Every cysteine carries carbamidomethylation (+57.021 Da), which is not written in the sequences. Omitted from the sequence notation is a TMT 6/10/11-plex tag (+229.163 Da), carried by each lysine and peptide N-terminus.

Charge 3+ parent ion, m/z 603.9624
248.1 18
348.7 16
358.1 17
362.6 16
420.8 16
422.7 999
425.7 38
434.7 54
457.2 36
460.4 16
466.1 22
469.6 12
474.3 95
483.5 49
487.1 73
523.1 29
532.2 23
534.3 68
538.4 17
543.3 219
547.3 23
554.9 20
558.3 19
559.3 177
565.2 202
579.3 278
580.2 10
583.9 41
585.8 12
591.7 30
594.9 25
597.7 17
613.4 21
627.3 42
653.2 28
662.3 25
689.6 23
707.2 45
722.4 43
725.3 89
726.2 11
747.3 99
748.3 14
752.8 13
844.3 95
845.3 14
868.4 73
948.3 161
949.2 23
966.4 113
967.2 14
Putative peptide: AGSIS[Phospho]PGSPPYPQSR (tentative); else AGS[Phospho]ISPGSPPYPQSR (tentative)
Source protein: Tensin-2 (TNS2, Q63HR2)
Position in protein: 828-842
Protein's organism: Homo sapiens
Peak labels under the best match: 422.7 y7 2+, 434.7 b8-H3PO4 2+, 457.2 y8-H2O 2+, 466.1 y8 2+, 487.1 y4, 534.3 y10-H2O 2+, 543.3 y10 2+, 613.4 b11-H3PO4 2+, 627.3 b5-H3PO4, 653.2 b11-H2O 2+, 707.2 b5-H2O, 725.3 b5, 726.2 b5 iso1, 747.3 y6, 748.3 y6 iso1, 844.3 y7, 845.3 y7 iso1, 868.4 b8-H3PO4, 948.3 b8-H2O, 949.2 b8-H2O iso1, 966.4 b8, 967.2 b8 iso1

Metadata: The origin of the sample is Homo sapiens. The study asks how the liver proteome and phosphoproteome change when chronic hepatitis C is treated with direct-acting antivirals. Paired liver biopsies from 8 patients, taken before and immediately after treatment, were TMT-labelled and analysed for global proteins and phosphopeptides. Conditions of this sample: material: liver biopsy; clinical group: chronic hepatitis C virus infection; treatment: before and after direct-acting antiviral therapy mixed in TMT plex. The measurements were made on Orbitrap Fusion. The fragment scans are low resolution (about ±0.5 m/z).